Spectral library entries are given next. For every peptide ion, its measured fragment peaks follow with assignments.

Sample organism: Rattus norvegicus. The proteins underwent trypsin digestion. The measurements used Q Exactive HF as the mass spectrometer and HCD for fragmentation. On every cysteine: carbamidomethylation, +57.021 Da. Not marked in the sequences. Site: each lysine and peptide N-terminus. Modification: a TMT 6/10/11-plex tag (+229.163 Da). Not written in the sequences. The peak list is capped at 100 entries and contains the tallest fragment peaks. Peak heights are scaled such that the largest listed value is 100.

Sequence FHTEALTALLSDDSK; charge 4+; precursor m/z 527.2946
102.055|2 "immonium E" / 104.053|1 / 115.051|2 /
120.081|10 "immonium F" / 136.076|3 / 155.081|1 "int(TA-H2O)" /
157.061|6 / 173.092|2 "int(TA)" / 173.129|2 "int(LS-CO)" /
175.071|7 "int(SD-CO)" / 175.119|2 / 185.055|4 "int(SD-H2O)" /
197.128|2 / 199.181|2 / 201.124|3 "int(LS)" /
203.067|13 "int(SD)" / 213.086|1 / 217.042|6 /
217.079|2 / 230.170|17 "intact tag" / 231.061|4 "int(DD)" /
268.165|3 "int(ALT-H2O)" / 286.176|3 "int(ALT)" / 304.303|2 /
308.175|2 "b(3) 2+" / 313.244|1 / 318.094|5 "int(SDD)" /
329.175|2 / 338.180|2 "y(4)-H2O 2+" / 343.258|2 /
350.686|1 / 358.697|1 / 359.211|3 /
363.694|4 "b(4)-H2O 2+" / 372.697|14 "b(4) 2+" / 376.276|37 "y(1)" /
381.695|2 "y(5)-H2O 2+" / 382.710|1 / 383.209|29 /
394.219|2 / 399.212|4 "b(5)-H2O 2+" / 407.716|2 /
408.216|39 "b(5) 2+" / 414.291|2 / 419.230|3 /
442.322|2 / 445.298|3 "y(2)-H2O" / 450.760|7 /
451.268|4 / 460.282|2 / 463.308|44 "y(2)" /
463.383|2 / 464.759|16 "b(6) 2+" / 472.301|2 /
475.344|2 / 493.268|5 / 497.274|5 /
505.776|3 / 506.277|100 "b(7)-H2O 2+" / 506.637|2 /
506.866|2 / 506.958|3 / 512.619|3 /
514.296|5 "b(2)" / 515.284|18 "b(7) 2+" / 521.290|2 /
532.794|1 / 535.305|5 / 541.796|35 "b(8)-H2O 2+" /
550.802|19 "b(8) 2+" / 560.323|5 "y(3)-H2O" / 573.355|2 /
578.335|31 "y(3)" / 585.378|2 / 589.315|2 /
596.358|2 / 607.340|2 "b(9) 2+" / 607.845|2 "b(9) 2+ iso1" /
611.332|3 / 611.815|11 / 615.349|2 "b(3)" /
675.352|3 "y(4)-H2O" / 686.433|2 / 693.363|18 "y(4)" /
696.300|1 / 711.381|7 / 711.880|18 /
743.431|3 / 744.384|6 "b(4)" / 762.383|8 "y(5)-H2O" /
779.433|2 / 779.952|1 / 780.394|23 "y(5)" /
790.376|2 / 792.438|2 / 797.454|2 /
815.454|12 / 928.508|3 "b(6)" / 1082.591|1 "b(8)-H2O" /
1100.592|2 "b(8)"
Conf.: 0.99

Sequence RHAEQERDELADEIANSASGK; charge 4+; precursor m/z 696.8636
110.072|4 "immonium H" / 120.081|3 / 133.043|3 /
136.076|4 / 159.077|6 "int(SA)" / 166.086|3 /
175.157|3 / 186.088|4 "int(AN)" / 202.083|8 "int(NS)" /
216.845|24 / 228.097|3 / 230.171|16 "intact tag" /
238.082|3 / 255.110|7 "int(ANS-H2O)" / 260.668|3 "y(3) 2+" /
273.120|5 "int(ANS)" / 304.285|3 / 304.320|3 /
330.702|3 "y(5)-H2O 2+" / 376.275|20 "y(1)" / 386.273|5 "b(1)" /
433.299|47 "y(2)" / 502.321|3 "y(3)-H2O" / 519.328|3 /
520.331|100 "y(3)" / 528.281|3 / 534.259|4 /
542.259|3 / 555.782|5 / 560.617|19 "b(12) 3+" /
561.795|8 / 569.781|5 / 573.358|4 "y(4)-H2O" /
577.283|7 / 577.781|12 / 584.796|4 /
591.369|37 "y(4)" / 594.298|5 / 597.167|6 /
603.630|45 "b(13) 3+" / 613.294|4 / 620.768|12 /
626.349|12 / 631.991|4 / 632.334|5 /
635.776|8 / 641.324|19 "b(14) 3+" / 647.308|5 /
650.781|6 / 652.317|4 / 654.321|3 /
660.311|22 / 664.043|4 / 664.699|3 /
665.005|20 "b(15) 3+" / 665.886|7 / 666.271|25 /
667.811|3 / 668.317|17 / 672.271|7 /
672.778|8 / 674.814|4 / 675.869|7 /
678.404|23 "y(5)" / 681.280|24 / 688.176|3 /
688.373|4 / 691.036|3 / 703.020|14 "b(16) 3+" /
726.029|12 / 732.030|5 "b(17) 3+" / 732.362|8 "b(17) 3+ iso1" /
735.375|3 / 740.703|6 / 747.896|3 /
750.036|4 / 774.421|4 / 775.417|7 "y(6)-NH3" /
776.409|3 / 792.438|17 "y(6)" / 831.911|4 "b(12)-NH3 2+" /
840.420|32 "b(12) 2+" / 846.446|5 "y(7)-NH3" / 863.474|8 "y(7)" /
882.941|4 / 890.944|4 / 896.424|5 "b(13)-NH3 2+" /
904.434|3 / 904.943|57 "b(13) 2+" / 947.487|5 /
952.965|3 "b(14)-NH3 2+" / 961.485|20 "b(14) 2+" / 982.996|7 /
988.486|3 "b(15)-NH3 2+" / 997.002|26 "b(15) 2+" / 1054.026|11 "b(16) 2+" /
1088.515|4 / 1089.038|4 "b(17)-NH3 2+" / 1235.637|4 /
1236.647|4
Conf.: 0.99

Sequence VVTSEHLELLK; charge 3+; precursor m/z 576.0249
101.071|10 / 102.056|9 "immonium E" / 104.053|17 /
110.072|63 "immonium H" / 116.070|5 / 120.081|20 /
136.076|46 / 141.102|18 / 159.113|4 /
169.098|18 / 175.119|12 / 183.149|4 /
185.092|5 / 196.060|3 / 199.071|7 /
212.141|4 / 216.801|11 / 216.839|4 /
217.101|5 / 217.123|17 / 217.146|11 /
220.096|3 / 230.171|34 "intact tag" / 247.075|14 /
248.092|4 / 248.181|11 / 251.103|9 /
251.150|5 / 267.109|5 / 284.124|48 /
298.141|4 / 298.687|4 / 300.682|4 /
304.301|8 / 312.179|8 / 317.114|10 /
335.124|4 / 359.211|16 / 367.125|50 /
376.276|83 "y(1)" / 380.191|4 / 387.190|3 /
388.150|8 / 399.149|7 / 419.191|3 /
424.745|8 / 433.233|5 / 433.298|93 /
440.243|9 / 441.238|3 / 441.750|20 "b(6) 2+" /
447.314|29 / 452.215|4 / 460.266|5 /
462.315|4 / 463.310|3 / 469.302|6 /
472.300|20 / 480.210|29 / 489.368|22 "y(2)" /
498.291|3 "b(7) 2+" / 505.319|11 / 554.647|10 /
560.399|33 / 562.816|11 "b(8) 2+" / 572.360|7 /
593.294|17 / 596.361|59 / 600.356|64 /
602.447|12 "y(3)" / 603.397|14 / 618.400|9 /
669.823|5 / 673.483|41 / 678.383|3 /
680.386|4 / 693.373|5 / 699.493|5 /
705.340|12 / 705.847|12 / 711.390|51 /
731.383|8 / 731.488|13 "y(4)" / 745.435|19 "b(5)" /
748.417|3 / 764.414|3 / 774.432|4 /
777.419|3 / 779.463|5 / 782.429|17 /
786.567|15 / 787.555|4 / 829.401|4 /
844.571|8 "y(5)" / 846.424|100 / 850.459|4 /
879.478|15 / 1008.568|5 / 1027.475|3 /
1129.531|12
Conf.: 0.95

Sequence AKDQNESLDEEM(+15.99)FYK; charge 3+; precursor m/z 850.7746
110.072|9 / 120.081|12 "immonium F" / 121.029|5 /
136.076|7 "immonium Y" / 138.055|11 / 144.066|5 /
167.035|7 / 168.066|7 / 175.120|7 /
176.161|5 / 186.076|11 / 197.045|5 /
204.087|24 / 217.553|18 / 230.171|43 "intact tag" /
248.181|25 / 274.092|25 / 292.105|7 /
329.241|4 / 376.276|34 "y(1)" / 387.249|32 "b(3) 2+" /
393.236|8 / 433.250|6 / 473.330|44 /
506.322|6 / 508.306|4 "b(5) 2+" / 531.339|5 /
539.340|20 "y(2)" / 572.823|19 "b(6) 2+" / 606.347|5 /
607.342|7 "b(7)-H2O 2+" / 616.340|13 "b(7) 2+" / 621.346|34 /
636.398|7 / 637.397|20 / 658.882|6 /
659.392|7 / 662.876|5 / 672.878|13 "b(8) 2+" /
673.390|8 / 684.422|5 / 686.410|22 "y(3)" /
713.394|18 / 713.639|26 / 713.886|18 /
721.411|11 / 730.396|47 "b(9) 2+" / 732.448|8 /
749.403|58 / 750.481|11 / 753.905|5 /
754.157|7 / 754.413|7 / 760.445|9 /
764.166|8 / 764.420|5 / 764.666|9 /
765.927|6 / 769.436|11 / 794.905|15 "b(10) 2+" /
795.420|11 / 801.536|68 / 804.931|6 /
807.104|9 / 810.547|6 / 811.055|11 /
817.456|5 / 818.452|49 / 819.942|10 /
820.427|5 / 823.434|14 / 828.424|5 /
829.099|27 / 829.440|100 "parent-CH4SO 3+" / 832.460|6 /
833.458|9 "y(4)" / 841.974|7 / 842.445|10 /
844.778|9 "parent-H2O 3+" / 859.437|21 "b(11) 2+" / 883.162|6 /
898.493|7 "y(5)-CH4SO" / 900.960|10 / 916.508|5 /
932.965|9 "b(12) 2+" / 947.495|6 / 950.860|10 /
962.490|5 "y(5)" / 1021.559|11 / 1027.542|7 /
1028.536|7 / 1039.464|8 / 1091.539|6 "y(6)" /
1142.577|9 / 1165.103|12 / 1165.587|10 /
1196.601|5 / 1197.099|9 / 1206.574|5 "y(7)" /
1545.792|5
Conf.: 0.99